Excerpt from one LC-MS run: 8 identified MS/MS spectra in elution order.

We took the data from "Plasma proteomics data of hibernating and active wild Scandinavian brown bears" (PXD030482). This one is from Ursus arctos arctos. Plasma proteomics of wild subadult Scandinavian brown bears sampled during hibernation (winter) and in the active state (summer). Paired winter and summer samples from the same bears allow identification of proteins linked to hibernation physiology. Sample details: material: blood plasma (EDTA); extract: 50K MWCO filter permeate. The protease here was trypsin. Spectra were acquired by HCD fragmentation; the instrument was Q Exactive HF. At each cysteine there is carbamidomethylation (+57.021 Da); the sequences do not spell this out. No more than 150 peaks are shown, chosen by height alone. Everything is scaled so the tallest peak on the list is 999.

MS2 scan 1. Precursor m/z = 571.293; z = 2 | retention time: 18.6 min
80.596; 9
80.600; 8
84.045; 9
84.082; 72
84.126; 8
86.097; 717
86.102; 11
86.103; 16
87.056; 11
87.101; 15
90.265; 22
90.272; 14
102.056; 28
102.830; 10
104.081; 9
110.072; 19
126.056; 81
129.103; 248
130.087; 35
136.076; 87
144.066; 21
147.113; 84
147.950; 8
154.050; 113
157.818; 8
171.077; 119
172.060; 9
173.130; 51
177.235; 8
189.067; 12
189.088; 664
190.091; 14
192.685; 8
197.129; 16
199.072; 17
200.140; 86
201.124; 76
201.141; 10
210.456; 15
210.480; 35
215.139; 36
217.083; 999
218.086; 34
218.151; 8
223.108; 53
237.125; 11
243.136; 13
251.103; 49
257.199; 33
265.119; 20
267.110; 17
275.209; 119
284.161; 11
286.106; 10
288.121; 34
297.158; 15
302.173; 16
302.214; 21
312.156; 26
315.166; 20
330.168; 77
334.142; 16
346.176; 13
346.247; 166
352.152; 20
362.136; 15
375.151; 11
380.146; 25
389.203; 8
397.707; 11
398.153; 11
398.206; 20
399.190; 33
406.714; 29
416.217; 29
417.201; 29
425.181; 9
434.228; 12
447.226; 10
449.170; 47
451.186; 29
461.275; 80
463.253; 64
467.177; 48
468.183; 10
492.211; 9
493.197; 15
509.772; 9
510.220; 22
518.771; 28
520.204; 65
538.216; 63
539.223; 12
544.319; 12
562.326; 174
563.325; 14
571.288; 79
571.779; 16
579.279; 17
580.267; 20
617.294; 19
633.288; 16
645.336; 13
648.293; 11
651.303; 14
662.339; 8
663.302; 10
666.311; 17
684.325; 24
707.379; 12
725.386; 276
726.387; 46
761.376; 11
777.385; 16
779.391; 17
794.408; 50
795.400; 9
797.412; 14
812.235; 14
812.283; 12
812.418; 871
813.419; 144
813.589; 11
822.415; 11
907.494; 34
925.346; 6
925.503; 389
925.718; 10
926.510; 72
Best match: SEISYTDAKK
Chance of being right: 99%
Modified residues: none | Chemical formula: C49H80N12O19 | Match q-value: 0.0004
Labelled peaks: y1 147.113 | y2 275.209 | y3 346.247 | y4 461.275 | y5 562.326 | y6 725.386 | y7 812.418 | y7++ 406.714 | y8 925.503 | y8++ 463.253 | b2 217.083 | b3 330.168 | b4 417.201 | b5 580.267 | y1-H2O 129.103 | y1-NH3 130.087 | y2-H2O 257.199 | y6-H2O 707.379 | y7-H2O 794.408 | y7-NH3 795.400 | y7-H2O++ 397.707 | y8-H2O 907.494 | y9-H2O++ 518.771 | b2-H2O 199.072 | b3-H2O 312.156 | b4-H2O 399.190 | b6-H2O 663.302 | a2 189.088 | a3 302.173 | a4 389.203 | int. IS-CO 173.130 | int. AK 200.140 | int. IS 201.124 | int. EI-CO 215.139 | int. SY-CO 223.108 | int. YT-CO 237.125 | int. EI 243.136 | int. SY 251.103 | int. YT 265.119 | int. TDA 288.121 | int. DAK 315.166 | int. SYT-H2O 334.142 | int. SYT 352.152 | int. YTD-H2O 362.136 | int. YTD 380.146 | int. TDAK 416.217 | int. YTDA 451.186 | int. SYTD 467.177 | immonium E-H2O 84.045 | immonium K-NH3 84.082 | immonium L/I 86.097 | immonium E 102.056 | immonium Y 136.076 | a2 iso1 190.091 | b2 iso1 218.086 | int. SYTD iso1 468.183 | y5 iso1 563.325 | y6 iso1 726.387 | y7 iso1 813.419 | y8 iso1 926.510

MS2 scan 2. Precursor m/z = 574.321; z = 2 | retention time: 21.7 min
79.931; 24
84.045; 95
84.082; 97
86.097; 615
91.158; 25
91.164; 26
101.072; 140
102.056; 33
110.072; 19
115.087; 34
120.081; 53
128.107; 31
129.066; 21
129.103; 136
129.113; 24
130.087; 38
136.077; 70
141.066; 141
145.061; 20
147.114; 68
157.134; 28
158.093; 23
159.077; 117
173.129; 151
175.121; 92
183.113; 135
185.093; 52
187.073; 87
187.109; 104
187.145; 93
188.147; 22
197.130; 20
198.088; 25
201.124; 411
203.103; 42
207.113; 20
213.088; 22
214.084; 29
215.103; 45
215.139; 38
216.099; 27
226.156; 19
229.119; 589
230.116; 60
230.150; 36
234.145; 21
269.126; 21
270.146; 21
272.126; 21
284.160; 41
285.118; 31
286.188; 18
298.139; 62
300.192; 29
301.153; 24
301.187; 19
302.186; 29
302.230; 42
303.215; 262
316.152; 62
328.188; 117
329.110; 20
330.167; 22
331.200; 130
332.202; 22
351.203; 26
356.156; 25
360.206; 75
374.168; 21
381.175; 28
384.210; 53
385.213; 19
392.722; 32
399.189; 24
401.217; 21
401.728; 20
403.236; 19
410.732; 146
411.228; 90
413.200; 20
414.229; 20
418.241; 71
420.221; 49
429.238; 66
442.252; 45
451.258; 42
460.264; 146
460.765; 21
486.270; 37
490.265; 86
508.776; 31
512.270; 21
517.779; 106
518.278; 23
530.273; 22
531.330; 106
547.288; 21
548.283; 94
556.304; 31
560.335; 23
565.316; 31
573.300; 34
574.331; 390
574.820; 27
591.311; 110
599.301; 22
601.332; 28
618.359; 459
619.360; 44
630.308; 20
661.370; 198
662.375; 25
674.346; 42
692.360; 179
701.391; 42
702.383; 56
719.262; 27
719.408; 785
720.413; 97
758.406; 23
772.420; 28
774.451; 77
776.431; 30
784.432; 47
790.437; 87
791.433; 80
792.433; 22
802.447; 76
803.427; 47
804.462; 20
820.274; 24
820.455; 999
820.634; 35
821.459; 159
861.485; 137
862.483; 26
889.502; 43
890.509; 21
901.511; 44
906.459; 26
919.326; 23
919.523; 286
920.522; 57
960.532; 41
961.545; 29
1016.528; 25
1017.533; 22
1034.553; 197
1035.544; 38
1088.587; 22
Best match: LDVTTSIDRK
Chance of being right: 99%
Modified residues: none | Chemical formula: C48H86N14O18 | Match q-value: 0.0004
Labelled peaks: y1 147.114 | y2 303.215 | y3 418.241 | y4 531.330 | y5 618.359 | y6 719.408 | y6++ 360.206 | y7 820.455 | y7++ 410.732 | y8 919.523 | y8++ 460.264 | y9 1034.553 | y9++ 517.779 | b2 229.119 | b3 328.188 | b4 429.238 | y1-H2O 129.103 | y1-NH3 130.087 | y2-NH3 286.188 | y3-NH3 401.217 | y5-NH3 601.332 | y6-H2O 701.391 | y6-NH3 702.383 | y6-H2O++ 351.203 | y7-H2O 802.447 | y7-NH3 803.427 | y7-H2O++ 401.728 | y8-H2O 901.511 | y8-H2O++ 451.258 | y9-H2O++ 508.776 | b4-H2O 411.228 | b5-H2O 512.270 | b6-H2O 599.301 | a2 201.124 | a3 300.192 | parent-H2O++ 565.316 | int. TT-H2O 185.093 | int. DV-CO 187.109 | int. TT 203.103 | int. DV 215.103 | int. DVT-H2O 298.139 | int. DVT 316.152 | immonium K-NH3 84.082 | immonium L/I 86.097 | immonium R 129.113 | y8++ iso1 460.765 | y9++ iso1 518.278 | y5 iso1 619.360 | y6 iso1 720.413 | y7 iso1 821.459 | y8 iso1 920.522

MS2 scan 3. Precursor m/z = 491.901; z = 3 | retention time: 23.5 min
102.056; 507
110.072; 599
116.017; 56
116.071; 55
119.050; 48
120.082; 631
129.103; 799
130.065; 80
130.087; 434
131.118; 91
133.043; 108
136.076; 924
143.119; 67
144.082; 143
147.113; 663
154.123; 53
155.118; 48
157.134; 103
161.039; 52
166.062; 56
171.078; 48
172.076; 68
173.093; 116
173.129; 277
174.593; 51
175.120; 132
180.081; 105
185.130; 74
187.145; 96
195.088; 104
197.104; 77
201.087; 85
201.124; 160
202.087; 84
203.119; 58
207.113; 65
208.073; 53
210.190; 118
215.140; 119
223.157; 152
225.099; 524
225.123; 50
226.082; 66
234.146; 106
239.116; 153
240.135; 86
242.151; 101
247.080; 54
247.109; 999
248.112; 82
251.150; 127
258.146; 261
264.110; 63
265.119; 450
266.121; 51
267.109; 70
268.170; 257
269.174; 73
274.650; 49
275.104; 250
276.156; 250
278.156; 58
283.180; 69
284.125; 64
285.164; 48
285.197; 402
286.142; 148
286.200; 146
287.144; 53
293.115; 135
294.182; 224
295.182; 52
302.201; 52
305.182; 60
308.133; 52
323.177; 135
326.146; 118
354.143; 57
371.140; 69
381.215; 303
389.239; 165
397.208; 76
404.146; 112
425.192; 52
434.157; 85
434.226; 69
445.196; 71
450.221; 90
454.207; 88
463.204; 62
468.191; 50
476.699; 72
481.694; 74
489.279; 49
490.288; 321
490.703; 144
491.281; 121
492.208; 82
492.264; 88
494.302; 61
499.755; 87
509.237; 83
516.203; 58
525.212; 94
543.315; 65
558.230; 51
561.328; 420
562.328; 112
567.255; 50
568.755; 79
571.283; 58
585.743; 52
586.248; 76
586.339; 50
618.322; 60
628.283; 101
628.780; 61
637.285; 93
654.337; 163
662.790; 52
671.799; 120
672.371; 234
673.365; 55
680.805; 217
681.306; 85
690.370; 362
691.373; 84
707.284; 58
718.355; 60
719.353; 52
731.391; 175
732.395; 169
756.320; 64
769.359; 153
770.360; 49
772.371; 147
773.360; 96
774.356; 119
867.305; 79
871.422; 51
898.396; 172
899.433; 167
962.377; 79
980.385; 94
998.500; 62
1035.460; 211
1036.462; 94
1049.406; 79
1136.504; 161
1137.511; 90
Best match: ISHTHEDCISFK
Chance of being right: 99%
Modified residues: only the fixed ones | Chemical formula: C63H96N18O21S | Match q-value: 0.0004
Labelled peaks: y1 147.113 | y2 294.182 | y3 381.215 | y4 494.302 | y5 654.337 | y6 769.359 | y7 898.396 | y8 1035.460 | y9 1136.504 | y9++ 568.755 | y10++ 637.285 | y10+++ 425.192 | y11++ 680.805 | y11+++ 454.207 | b2 201.124 | b8 980.385 | y1-H2O 129.103 | y1-NH3 130.087 | y8-H2O++ 509.237 | y10-H2O++ 628.283 | y11-H2O++ 671.799 | b8-H2O 962.377 | b8-H2O++ 481.694 | a2 173.129 | int. SHT 326.146 | int. SHTH 463.204 | immonium E 102.056 | immonium H 110.072 | immonium F 120.082 | immonium C(cam) 133.043 | y10-H2O++ iso1 628.780 | y11++ iso1 681.306 | y6 iso1 770.360 | y8 iso1 1036.462 | y9 iso1 1137.511

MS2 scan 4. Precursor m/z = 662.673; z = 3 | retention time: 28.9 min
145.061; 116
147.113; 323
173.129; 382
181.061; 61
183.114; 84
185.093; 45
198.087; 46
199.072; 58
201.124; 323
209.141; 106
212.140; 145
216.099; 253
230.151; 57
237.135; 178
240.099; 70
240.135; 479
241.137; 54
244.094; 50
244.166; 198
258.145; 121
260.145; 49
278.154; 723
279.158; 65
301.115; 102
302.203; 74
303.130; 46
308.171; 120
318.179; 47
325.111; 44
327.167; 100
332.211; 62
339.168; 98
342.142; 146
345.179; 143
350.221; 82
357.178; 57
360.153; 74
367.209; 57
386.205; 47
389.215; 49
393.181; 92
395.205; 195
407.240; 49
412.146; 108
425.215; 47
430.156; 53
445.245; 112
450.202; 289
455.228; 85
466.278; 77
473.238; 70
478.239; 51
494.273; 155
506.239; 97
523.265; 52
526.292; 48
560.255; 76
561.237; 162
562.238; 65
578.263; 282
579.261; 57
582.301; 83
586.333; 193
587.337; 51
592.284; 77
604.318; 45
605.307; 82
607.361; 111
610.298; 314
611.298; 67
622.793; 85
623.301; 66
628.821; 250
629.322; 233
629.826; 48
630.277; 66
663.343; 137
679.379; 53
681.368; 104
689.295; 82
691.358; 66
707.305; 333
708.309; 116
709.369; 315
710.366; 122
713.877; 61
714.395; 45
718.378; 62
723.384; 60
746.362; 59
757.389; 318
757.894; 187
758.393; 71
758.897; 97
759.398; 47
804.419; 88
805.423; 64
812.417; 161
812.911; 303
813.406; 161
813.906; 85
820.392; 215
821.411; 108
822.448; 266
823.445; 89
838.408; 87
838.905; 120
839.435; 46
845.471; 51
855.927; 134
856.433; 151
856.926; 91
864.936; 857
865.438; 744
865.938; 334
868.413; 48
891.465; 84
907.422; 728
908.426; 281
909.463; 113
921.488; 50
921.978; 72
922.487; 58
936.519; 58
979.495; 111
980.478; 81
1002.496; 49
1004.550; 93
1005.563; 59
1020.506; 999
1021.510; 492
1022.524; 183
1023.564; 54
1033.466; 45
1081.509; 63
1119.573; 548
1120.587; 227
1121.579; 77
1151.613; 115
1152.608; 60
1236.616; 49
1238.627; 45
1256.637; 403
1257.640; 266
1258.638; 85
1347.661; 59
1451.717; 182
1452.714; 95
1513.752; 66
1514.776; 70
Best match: GSISQSGIHVLSIEQGDMK
Chance of being right: 99%
Modified residues: none | Chemical formula: C83H140N24O30S | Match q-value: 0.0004
Labelled peaks: y1 147.113 | y2 278.154 | y3 393.181 | y4 450.202 | y5 578.263 | y6 707.305 | y7 820.392 | y8 907.422 | y9 1020.506 | y10 1119.573 | y11 1256.637 | y11++ 628.821 | y13++ 713.877 | y14++ 757.389 | y15++ 821.411 | y16++ 864.936 | y17++ 921.488 | b2 145.061 | b3 258.145 | b4 345.179 | b5 473.238 | y2-H2O 260.145 | y5-H2O 560.255 | y5-NH3 561.237 | y6-H2O 689.295 | y9-H2O 1002.496 | y11-H2O 1238.627 | y15-H2O++ 812.417 | y15-NH3++ 812.911 | y16-H2O++ 855.927 | b3-H2O 240.135 | b4-H2O 327.167 | b5-H2O 455.228 | b9-H2O++ 425.215 | a3 230.151 | a5 445.245 | int. SI-CO 173.129 | int. SI-H2O 183.114 | int. SQ-H2O 198.087 | int. SI 201.124 | int. HV-CO 209.141 | int. SQ 216.099 | int. HV 237.135 | int. QGD 301.115 | int. SQS 303.130 | int. GIH 308.171 | int. IHV 350.221 | int. SQSG 360.153 | int. QSGI 386.205 | int. SGIH 395.205 | int. GIHV 407.240 | int. EQGD 430.156 | b3-H2O iso1 241.137 | y2 iso1 279.158 | y5-NH3 iso1 562.238 | y5 iso1 579.261 | y11++ iso1 629.322 | y11++ iso2 629.826 | y6 iso1 708.309 | y14++ iso1 757.894 | y14++ iso2 758.393 | y14++ iso3 758.897 | y15-NH3++ iso1 813.406 | y15-NH3++ iso2 813.906 | y16-H2O++ iso1 856.433 | y16++ iso1 865.438 | y16++ iso2 865.938 | y8 iso1 908.426 | y9 iso1 1021.510 | y11 iso1 1257.640 | y11 iso2 1258.638

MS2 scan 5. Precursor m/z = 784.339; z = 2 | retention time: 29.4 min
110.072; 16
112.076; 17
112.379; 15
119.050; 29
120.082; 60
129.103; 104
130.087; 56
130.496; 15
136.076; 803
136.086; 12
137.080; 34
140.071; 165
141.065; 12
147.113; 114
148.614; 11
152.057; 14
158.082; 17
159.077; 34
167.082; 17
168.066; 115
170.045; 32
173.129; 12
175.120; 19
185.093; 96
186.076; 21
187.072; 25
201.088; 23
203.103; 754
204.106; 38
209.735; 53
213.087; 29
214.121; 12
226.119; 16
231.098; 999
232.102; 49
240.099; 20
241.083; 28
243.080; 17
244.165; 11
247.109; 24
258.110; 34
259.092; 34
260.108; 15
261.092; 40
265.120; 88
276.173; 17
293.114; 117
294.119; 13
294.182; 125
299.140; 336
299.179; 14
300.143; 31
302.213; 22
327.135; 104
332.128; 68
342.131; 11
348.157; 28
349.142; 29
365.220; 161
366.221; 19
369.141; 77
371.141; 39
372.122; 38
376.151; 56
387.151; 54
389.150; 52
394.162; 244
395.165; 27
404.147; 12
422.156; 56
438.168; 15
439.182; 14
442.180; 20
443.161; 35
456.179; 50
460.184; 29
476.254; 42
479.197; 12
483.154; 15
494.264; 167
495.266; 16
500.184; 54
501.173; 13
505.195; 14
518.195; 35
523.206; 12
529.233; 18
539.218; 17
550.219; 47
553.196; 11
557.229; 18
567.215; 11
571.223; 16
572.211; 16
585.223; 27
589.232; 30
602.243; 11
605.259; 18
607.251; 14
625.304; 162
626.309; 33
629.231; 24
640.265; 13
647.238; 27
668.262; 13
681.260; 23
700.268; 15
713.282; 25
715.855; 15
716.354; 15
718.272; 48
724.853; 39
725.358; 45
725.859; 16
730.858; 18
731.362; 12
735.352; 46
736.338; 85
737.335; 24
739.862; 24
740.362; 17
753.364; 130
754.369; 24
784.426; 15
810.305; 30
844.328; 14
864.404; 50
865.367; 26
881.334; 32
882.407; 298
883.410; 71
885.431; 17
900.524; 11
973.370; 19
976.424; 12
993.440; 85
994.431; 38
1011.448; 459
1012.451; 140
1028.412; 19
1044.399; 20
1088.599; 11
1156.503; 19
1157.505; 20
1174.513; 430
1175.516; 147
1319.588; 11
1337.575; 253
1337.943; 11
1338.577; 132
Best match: TEYYEEQMEAFK
Chance of being right: 99%
Modified residues: none | Chemical formula: C70H98N14O25S | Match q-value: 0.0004
Labelled peaks: y1 147.113 | y2 294.182 | y3 365.220 | y4 494.264 | y5 625.304 | y6 753.364 | y7 882.407 | y8 1011.448 | y9 1174.513 | y10 1337.575 | b2 231.098 | b3 394.162 | b4 557.229 | y1-H2O 129.103 | y1-NH3 130.087 | y2-H2O 276.173 | y4-H2O 476.254 | y6-H2O 735.352 | y6-NH3 736.338 | y8-H2O 993.440 | y9-H2O 1156.503 | b2-H2O 213.087 | b3-H2O 376.151 | b4-H2O 539.218 | b5-H2O 668.262 | a2 203.103 | a4 529.233 | int. EA 201.088 | int. EQ-H2O 240.099 | int. EE-H2O 241.083 | int. ME-H2O 243.080 | int. EQ 258.110 | int. EE 259.092 | int. QM 260.108 | int. ME 261.092 | int. EY-CO 265.120 | int. EY 293.114 | int. YY-CO 299.140 | int. YY 327.135 | int. MEA 332.128 | int. EAF 348.157 | int. EEQ-H2O 369.141 | int. EQM-H2O 371.141 | int. EEQ 387.151 | int. EQM 389.150 | int. YEE-H2O 404.147 | int. YEE 422.156 | int. EYY-H2O 438.168 | int. EYY 456.179 | int. QMEA 460.184 | int. MEAF 479.197 | int. EEQM 518.195 | int. YEEQ 550.219 | int. EYYE 585.223 | immonium F 120.082 | immonium Y 136.076 | immonium Y iso1 137.080 | a2 iso1 204.106 | b2 iso1 232.102 | int. EY iso1 294.119 | int. YY-CO iso1 300.143 | y3 iso1 366.221 | b3 iso1 395.165 | y4 iso1 495.266 | y5 iso1 626.309 | y6-NH3 iso1 737.335 | y6 iso1 754.369 | y7 iso1 883.410 | y8 iso1 1012.451 | y9-H2O iso1 1157.505 | y9 iso1 1175.516 | y10 iso1 1338.577

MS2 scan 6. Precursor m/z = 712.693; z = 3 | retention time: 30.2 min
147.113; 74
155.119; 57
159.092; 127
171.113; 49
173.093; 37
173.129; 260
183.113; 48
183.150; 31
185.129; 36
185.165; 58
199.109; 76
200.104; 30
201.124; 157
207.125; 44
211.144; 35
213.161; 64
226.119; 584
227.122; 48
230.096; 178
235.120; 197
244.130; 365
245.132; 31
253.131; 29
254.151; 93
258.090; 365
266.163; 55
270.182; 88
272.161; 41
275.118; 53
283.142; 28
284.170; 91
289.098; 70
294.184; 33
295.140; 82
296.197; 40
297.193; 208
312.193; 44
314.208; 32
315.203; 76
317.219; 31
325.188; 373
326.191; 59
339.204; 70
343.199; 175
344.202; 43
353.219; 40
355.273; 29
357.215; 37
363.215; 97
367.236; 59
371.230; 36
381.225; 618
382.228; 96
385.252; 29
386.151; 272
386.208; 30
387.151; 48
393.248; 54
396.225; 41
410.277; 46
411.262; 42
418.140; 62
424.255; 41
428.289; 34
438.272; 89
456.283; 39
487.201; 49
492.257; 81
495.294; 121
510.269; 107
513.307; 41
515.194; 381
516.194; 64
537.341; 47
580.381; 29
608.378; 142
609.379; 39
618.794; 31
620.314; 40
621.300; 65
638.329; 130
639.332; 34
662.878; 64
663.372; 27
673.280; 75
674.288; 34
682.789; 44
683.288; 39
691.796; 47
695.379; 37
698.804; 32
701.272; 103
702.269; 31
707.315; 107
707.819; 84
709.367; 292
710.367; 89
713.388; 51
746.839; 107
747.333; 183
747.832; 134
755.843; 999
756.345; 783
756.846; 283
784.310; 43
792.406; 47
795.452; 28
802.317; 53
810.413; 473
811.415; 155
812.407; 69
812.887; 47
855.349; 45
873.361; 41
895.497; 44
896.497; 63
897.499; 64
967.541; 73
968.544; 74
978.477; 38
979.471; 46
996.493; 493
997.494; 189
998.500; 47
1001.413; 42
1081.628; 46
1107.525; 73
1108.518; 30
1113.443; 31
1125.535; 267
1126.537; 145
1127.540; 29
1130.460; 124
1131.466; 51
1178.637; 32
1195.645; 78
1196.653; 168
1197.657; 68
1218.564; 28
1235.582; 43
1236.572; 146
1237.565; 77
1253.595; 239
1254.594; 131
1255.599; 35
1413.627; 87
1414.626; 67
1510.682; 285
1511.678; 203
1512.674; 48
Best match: AATVLGIPCQEWTAQEPHK
Chance of being right: 99%
Modified residues: only the fixed ones | Chemical formula: C94H146N26O29S | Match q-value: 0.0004
Labelled peaks: y1 147.113 | y2 284.170 | y3 381.225 | y4 510.269 | y5 638.329 | y6 709.367 | y7 810.413 | y8 996.493 | y9 1125.535 | y10 1253.595 | y11 1413.627 | y11++ 707.315 | y12 1510.682 | y12++ 755.843 | b3 244.130 | b4 343.199 | b5 456.283 | b6 513.307 | y2-H2O 266.163 | y3-H2O 363.215 | y4-H2O 492.257 | y5-H2O 620.314 | y5-NH3 621.300 | y7-H2O 792.406 | y8-H2O 978.477 | y8-NH3 979.471 | y9-H2O 1107.525 | y10-H2O 1235.582 | y10-NH3 1236.572 | y10-NH3++ 618.794 | y11-NH3++ 698.804 | y12-H2O++ 746.839 | y12-NH3++ 747.333 | b3-H2O 226.119 | b4-H2O 325.188 | b5-H2O 438.272 | b6-H2O 495.294 | b7-H2O 608.378 | a4 315.203 | a5 428.289 | int. LG 171.113 | int. AT 173.093 | int. TV-CO 173.129 | int. TV-H2O 183.113 | int. IP-CO 183.150 | int. VL-CO 185.165 | int. AQ 200.104 | int. TV 201.124 | int. PH-CO 207.125 | int. IP 211.144 | int. VL 213.161 | int. PC-CO 230.096 | int. PH 235.120 | int. ATV-H2O 254.151 | int. PC 258.090 | int. VLG 270.182 | int. ATV 272.161 | int. CQ 289.098 | int. TVL-H2O 296.197 | int. TVL 314.208 | int. TVLG 371.230 | int. PCQ 386.151 | int. CQE 418.140 | int. PCQE 515.194 | int. PCQEW 701.272 | int. PCQEWT 802.317 | immonium W 159.092 | b3-H2O iso1 227.122 | b3 iso1 245.132 | b4-H2O iso1 326.191 | b4 iso1 344.202 | y3 iso1 382.228 | int. PCQ iso1 387.151 | int. PCQE iso1 516.194 | b7-H2O iso1 609.379 | y5 iso1 639.332 | int. PCQEW iso1 702.269 | y11++ iso1 707.819 | y6 iso1 710.367 | y12-NH3++ iso1 747.832 | y12++ iso1 756.345 | y12++ iso2 756.846 | y7 iso1 811.415 | y8 iso1 997.494 | y8 iso2 998.500 | y9 iso1 1126.537 | y9 iso2 1127.540 | y10-NH3 iso1 1237.565 | y10 iso1 1254.594 | y10 iso2 1255.599 | y11 iso1 1414.626 | y12 iso1 1511.678 | y12 iso2 1512.674

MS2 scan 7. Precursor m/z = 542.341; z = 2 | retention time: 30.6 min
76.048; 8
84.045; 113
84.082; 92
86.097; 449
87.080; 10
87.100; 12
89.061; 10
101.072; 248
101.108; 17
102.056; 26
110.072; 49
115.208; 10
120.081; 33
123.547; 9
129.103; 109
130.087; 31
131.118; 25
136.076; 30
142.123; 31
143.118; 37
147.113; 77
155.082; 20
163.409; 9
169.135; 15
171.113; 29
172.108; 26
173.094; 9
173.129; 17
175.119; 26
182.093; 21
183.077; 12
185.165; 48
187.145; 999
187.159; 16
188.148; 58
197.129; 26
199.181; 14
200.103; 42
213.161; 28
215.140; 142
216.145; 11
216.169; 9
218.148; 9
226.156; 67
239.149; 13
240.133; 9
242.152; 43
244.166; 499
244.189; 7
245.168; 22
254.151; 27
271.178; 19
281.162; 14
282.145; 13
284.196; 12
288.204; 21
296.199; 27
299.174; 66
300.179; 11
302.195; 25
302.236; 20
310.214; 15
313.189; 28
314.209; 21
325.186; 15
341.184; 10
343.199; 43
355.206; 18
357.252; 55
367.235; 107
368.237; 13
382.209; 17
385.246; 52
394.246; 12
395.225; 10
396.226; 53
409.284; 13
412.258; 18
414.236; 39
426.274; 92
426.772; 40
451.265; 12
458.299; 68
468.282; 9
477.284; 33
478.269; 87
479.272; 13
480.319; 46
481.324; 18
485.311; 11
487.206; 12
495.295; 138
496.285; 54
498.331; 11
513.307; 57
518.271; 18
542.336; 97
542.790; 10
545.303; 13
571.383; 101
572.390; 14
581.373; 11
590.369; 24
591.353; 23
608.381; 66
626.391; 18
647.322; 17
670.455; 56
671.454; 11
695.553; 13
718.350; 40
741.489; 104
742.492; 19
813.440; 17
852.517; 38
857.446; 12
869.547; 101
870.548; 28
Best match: TIQAVLTIPK
Chance of being right: 90%
Modified residues: none | Chemical formula: C50H90N12O14 | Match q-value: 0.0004
Labelled peaks: y1 147.113 | y2 244.166 | y3 357.252 | y4 458.299 | y5 571.383 | y6 670.455 | y7 741.489 | y8 869.547 | b2 215.140 | b3 343.199 | b4 414.236 | b5 513.307 | b6 626.391 | y1-H2O 129.103 | y1-NH3 130.087 | y2-H2O 226.156 | y8-NH3 852.517 | y8-H2O++ 426.274 | b2-H2O 197.129 | b3-H2O 325.186 | b4-H2O 396.226 | b5-H2O 495.295 | b6-H2O 608.381 | a2 187.145 | a5 485.311 | int. AV-CO 143.118 | int. AV 171.113 | int. QA-CO 172.108 | int. VL-CO 185.165 | int. QA 200.103 | int. VL 213.161 | int. IQ 242.152 | int. AVL 284.196 | int. VLT-H2O 296.199 | int. QAV 299.174 | int. IQA 313.189 | int. VLT 314.209 | int. AVLT 385.246 | int. IQAV 412.258 | immonium Q-NH3 84.045 | immonium K-NH3 84.082 | immonium L/I 86.097 | immonium Q 101.072 | immonium K 101.108 | immonium L/I iso1 87.100 | a2 iso1 188.148 | b2 iso1 216.145 | y2 iso1 245.168 | int. QAV iso1 300.179 | y8-H2O++ iso1 426.772 | y5 iso1 572.390 | y6 iso1 671.454 | y7 iso1 742.492 | y8 iso1 870.548

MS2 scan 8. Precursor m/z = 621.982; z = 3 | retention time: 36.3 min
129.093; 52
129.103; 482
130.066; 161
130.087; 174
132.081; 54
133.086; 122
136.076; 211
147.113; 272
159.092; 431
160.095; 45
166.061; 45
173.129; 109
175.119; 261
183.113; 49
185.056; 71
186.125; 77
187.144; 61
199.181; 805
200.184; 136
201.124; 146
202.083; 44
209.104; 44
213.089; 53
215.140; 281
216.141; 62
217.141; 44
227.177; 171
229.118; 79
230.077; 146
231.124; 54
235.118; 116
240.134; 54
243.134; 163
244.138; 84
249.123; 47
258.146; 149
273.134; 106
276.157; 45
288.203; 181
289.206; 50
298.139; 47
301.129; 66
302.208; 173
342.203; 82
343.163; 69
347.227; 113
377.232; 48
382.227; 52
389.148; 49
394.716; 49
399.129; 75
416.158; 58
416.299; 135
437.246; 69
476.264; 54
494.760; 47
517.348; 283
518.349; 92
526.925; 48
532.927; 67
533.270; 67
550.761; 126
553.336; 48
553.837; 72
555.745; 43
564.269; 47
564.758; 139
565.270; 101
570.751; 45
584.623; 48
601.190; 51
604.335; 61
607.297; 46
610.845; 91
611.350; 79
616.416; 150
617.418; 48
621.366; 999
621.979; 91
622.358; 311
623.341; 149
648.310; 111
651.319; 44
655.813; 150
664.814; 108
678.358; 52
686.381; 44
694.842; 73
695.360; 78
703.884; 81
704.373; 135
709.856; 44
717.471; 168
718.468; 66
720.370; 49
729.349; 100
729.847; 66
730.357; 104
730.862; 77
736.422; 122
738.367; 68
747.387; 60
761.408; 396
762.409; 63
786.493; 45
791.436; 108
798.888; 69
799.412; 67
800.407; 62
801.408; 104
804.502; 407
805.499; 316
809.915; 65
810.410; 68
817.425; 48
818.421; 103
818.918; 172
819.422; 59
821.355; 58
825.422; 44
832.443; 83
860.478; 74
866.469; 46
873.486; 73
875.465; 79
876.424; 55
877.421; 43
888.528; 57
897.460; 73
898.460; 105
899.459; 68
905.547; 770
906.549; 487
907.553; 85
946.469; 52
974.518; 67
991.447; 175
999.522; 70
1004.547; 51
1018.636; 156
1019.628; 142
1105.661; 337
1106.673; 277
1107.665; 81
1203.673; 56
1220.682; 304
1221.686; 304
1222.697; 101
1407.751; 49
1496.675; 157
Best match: LGPHAGDVEDHLSFLEK
Chance of being right: 99%
Modified residues: none | Chemical formula: C83H126N22O27 | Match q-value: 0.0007
Labelled peaks: y1 147.113 | y2 276.157 | y6 736.422 | y7 873.486 | y7++ 437.246 | y8++ 494.760 | y12++ 694.842 | y13++ 730.357 | y14++ 798.888 | y14+++ 532.927 | b5 476.264 | b7 648.310 | b8 747.387 | b9 876.424 | b10 991.447 | b11++ 564.758 | b13++ 664.814 | y1-H2O 129.103 | y1-NH3 130.087 | y2-H2O 258.146 | y2-NH3++ 130.066 | y9-NH3++ 550.761 | b13-H2O++ 655.813 | b14-H2O++ 729.349 | parent+++ 621.979 | b14-H2O++ iso1 729.847 | y13++ iso1 730.862 | b9 iso1 877.421
Likely co-fragmented peptide: LLDNWDSLTSTVTKLR/3 at m/z 621.34, with y1 175.119 | b2 227.177 | y2 288.203 | b3 342.203 | y3 416.299 | y4 517.348 | y5 616.416 | y8 905.547 | y10 1105.661 | y11 1220.682